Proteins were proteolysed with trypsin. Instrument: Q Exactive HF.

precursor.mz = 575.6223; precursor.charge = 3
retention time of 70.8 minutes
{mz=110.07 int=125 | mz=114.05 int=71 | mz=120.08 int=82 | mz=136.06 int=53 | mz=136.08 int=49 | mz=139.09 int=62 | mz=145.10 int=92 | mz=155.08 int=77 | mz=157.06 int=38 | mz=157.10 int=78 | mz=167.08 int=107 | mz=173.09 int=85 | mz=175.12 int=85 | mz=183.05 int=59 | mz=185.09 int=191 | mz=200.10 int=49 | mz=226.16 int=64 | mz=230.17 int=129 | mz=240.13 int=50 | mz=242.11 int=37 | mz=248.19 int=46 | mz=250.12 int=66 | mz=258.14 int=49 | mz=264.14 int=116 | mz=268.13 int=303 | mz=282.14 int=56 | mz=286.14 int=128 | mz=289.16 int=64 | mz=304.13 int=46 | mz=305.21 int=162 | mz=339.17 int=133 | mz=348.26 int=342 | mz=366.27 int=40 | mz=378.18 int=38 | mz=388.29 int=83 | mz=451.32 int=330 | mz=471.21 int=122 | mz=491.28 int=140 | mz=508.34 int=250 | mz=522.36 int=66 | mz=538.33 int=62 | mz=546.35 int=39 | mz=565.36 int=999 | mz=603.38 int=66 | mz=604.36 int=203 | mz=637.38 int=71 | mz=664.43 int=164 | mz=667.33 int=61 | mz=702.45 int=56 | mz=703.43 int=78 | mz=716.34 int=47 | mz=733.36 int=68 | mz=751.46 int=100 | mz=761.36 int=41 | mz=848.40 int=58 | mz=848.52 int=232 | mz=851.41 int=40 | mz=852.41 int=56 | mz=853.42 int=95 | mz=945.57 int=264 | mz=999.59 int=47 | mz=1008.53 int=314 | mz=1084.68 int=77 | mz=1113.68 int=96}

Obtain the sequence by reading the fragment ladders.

Neutral mass 1723.845 Da (precursor m/z 575.6223, 3+).

y fragments, read from the C-terminus, starting with one water and one proton (19.018):
y1 451.32: +432.30 = K(+304.21)
y2 508.34: +57.02 = G
y3 565.36: +57.02 = G
y4 664.43: +99.07 = V
y5 751.46: +87.03 = S
y6 848.52: +97.06 = P
y7 945.57: +97.05 = P
Subtracting the last y ion from MH+: 779.28 = residues not identified by this step

From the N-terminus, the b series, with one proton (1.007) as its origin:
b1 114.05: +113.04 = A with the terminal +42.01
b2 185.09: +71.04 = A
b3 286.14: +101.05 = T

Joining the ladders at b 286.14 and y 945.57: 494.15 = residues not identified by this step

From these steps alone: (+42.01)-AAT(494.15 Da)PPSVGGK(+304.21).

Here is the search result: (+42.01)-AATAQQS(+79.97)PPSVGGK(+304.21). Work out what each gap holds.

The gap of 494.15 is AQQS(+79.97), calculated 494.153.
Total: 1723.847 Da calculated, 1723.845 Da from the precursor.

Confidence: very high, 98%
Assignments: 114.05 is b1, 145.10 is AT-CO internal, 155.08 is AT-H2O internal, 157.10 is a2, 167.08 is b2-H2O, 173.09 is AT internal, 185.09 is b2, 200.10 is AQ internal, 226.16 is y1^2, 258.14 is a3, 264.14 is PPS-H2O internal, 268.13 is b3-H2O, 282.14 is PPS internal, 286.14 is b3, 305.21 is tag ion, 339.17 is b4-H2O, 451.32 is y1, 508.34 is y2, 565.36 is y3, 664.43 is y4, 751.46 is y5, 848.52 is y6, 945.57 is y7